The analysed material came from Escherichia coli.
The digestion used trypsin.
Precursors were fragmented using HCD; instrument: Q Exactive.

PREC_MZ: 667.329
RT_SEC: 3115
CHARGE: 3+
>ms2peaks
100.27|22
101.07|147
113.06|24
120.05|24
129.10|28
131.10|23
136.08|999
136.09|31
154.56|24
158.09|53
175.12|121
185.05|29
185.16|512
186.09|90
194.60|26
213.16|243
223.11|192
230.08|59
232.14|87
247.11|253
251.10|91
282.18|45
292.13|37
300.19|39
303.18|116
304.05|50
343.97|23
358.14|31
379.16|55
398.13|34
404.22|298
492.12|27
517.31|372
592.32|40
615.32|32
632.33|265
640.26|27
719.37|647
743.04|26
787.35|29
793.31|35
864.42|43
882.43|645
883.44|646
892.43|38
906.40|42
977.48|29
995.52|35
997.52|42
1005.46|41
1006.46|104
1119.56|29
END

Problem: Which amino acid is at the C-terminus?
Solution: R, that is, arginine.

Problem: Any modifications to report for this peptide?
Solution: No modifications to list.

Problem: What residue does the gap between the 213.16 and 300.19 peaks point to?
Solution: The gap amounts to 87.03; the matching residue is serine (S) at residue mass 87.03.

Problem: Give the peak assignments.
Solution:
m/z 175.12: y1
m/z 232.14: y2
m/z 303.18: y3
m/z 404.22: y4
m/z 517.31: y5
m/z 632.33: y6
m/z 719.37: y7
m/z 882.43: y8
m/z 995.52: y9
m/z 213.16: b2
m/z 300.19: b3
m/z 1005.46: b9
m/z 158.09: y1-NH3
m/z 615.32: y6-NH3
m/z 864.42: y8-H2O
m/z 282.18: b3-H2O
m/z 185.16: a2
m/z 186.09: int QG
m/z 223.11: int SY-CO
m/z 230.08: int DN
m/z 251.10: int SY
m/z 292.13: int YQ
m/z 358.14: int QDN
m/z 379.16: int SYQ
m/z 101.07: immonium Q
m/z 136.08: immonium Y
m/z 883.44: y8 13C

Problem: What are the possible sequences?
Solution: IVSYQGQDNIYSDLTAGR, near certain

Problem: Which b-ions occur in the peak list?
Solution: b2, b3 and b9.

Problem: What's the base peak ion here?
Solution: The ion immonium Y accounts for m/z 136.08: the immonium ion of tyrosine.

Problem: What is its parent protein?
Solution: Histidine-binding periplasmic protein (hisJ, P0AEU2), residues 159 to 176.

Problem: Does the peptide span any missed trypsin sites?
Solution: No missed cleavages.